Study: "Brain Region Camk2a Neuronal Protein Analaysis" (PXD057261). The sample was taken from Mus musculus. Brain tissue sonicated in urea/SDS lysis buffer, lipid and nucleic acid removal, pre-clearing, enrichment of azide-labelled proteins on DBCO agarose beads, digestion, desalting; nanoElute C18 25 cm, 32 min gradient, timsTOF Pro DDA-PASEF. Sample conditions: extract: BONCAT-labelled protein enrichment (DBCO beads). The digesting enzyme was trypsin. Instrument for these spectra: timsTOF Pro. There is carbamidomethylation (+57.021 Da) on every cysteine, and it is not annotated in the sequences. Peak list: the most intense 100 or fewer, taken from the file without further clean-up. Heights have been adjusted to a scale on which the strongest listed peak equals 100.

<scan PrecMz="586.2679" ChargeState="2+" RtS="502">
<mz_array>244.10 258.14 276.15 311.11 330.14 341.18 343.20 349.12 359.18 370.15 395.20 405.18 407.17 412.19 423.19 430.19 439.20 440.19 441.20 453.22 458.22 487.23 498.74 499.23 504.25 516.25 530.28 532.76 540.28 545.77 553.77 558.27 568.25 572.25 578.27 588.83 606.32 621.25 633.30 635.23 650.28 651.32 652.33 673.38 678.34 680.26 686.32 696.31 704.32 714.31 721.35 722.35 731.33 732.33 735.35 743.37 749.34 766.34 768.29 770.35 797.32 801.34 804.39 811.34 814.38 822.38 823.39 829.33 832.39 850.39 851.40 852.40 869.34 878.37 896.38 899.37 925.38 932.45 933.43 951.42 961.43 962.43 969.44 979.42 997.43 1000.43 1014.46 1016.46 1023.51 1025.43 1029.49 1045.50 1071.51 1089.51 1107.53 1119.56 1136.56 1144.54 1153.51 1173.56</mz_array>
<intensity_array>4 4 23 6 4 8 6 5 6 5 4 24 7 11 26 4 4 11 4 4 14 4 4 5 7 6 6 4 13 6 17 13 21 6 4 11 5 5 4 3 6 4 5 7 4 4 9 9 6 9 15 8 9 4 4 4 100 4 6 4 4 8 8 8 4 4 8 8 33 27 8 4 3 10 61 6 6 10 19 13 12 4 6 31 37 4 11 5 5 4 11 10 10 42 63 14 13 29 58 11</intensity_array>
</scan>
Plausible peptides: {"KDVDGAYM(+15.99)TK(+27.99)": "fairly high, 90%"}
Calculated monoisotopic mass: 1170.5227 Da; Mass error: -1.2 ppm; Intensity explained: 41%; Protein match: Keratin, type II cytoskeletal 1 (KRT1, P04264); Location: 289-298; Species: Homo sapiens; Residues the ladder does not order: K1-V3, G5-Y7
Peak annotations: 258.14 = y2-18 | 276.15 = y2 | 343.20 = b3 | 405.18 = y3-18 | 423.19 = y3 | 458.22 = b4 | 568.25 = y4-18 | 696.31 = y6-18 | 714.31 = y6 | 721.35 = a7 | 722.35 = a7 M+1 | 731.33 = b7-18 | 732.33 = b7-18 M+1 | 749.34 = b7 | 811.34 = y7-18 | 829.33 = y7 | 832.39 = b8-64 | 878.37 = b8-18 | 896.38 = b8 | 933.43 = b9-64 | 979.42 = b9-18 | 997.43 = b9 | 1025.43 = y9-18